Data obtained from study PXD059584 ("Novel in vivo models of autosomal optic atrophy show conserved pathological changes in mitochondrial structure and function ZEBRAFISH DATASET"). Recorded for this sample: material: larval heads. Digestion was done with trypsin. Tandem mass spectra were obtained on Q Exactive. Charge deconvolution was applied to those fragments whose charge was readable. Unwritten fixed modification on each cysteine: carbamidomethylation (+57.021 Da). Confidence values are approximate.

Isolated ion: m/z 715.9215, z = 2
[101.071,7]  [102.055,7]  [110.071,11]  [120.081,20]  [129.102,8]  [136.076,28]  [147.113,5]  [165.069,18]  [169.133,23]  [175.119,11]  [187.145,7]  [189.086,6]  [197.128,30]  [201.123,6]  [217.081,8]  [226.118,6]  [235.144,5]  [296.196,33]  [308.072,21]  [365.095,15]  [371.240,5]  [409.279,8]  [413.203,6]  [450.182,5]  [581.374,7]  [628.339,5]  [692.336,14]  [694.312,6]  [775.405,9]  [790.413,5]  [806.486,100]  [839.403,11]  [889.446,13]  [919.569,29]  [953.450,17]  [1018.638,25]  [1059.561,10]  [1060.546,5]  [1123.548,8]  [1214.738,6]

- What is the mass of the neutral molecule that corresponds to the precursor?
  First m/z − 1.00728, then × 2: 1429.828 Da.

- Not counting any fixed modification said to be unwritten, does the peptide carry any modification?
  Nope.

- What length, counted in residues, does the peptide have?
  It contains 13 residues.

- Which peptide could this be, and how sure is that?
  1. SEPVVLPQPIPVR	99%

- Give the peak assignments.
  101.071 (Q immonium); 102.055 (E immonium); 175.119 (y1); 189.086 (a2); 217.081 (b2); 296.196 (int(PVV)); 371.240 (y3); 409.279 (int(PVVL)); 413.203 (b4); 581.374 (y5); 806.486 (y7); 919.569 (y8); 1018.638 (y9)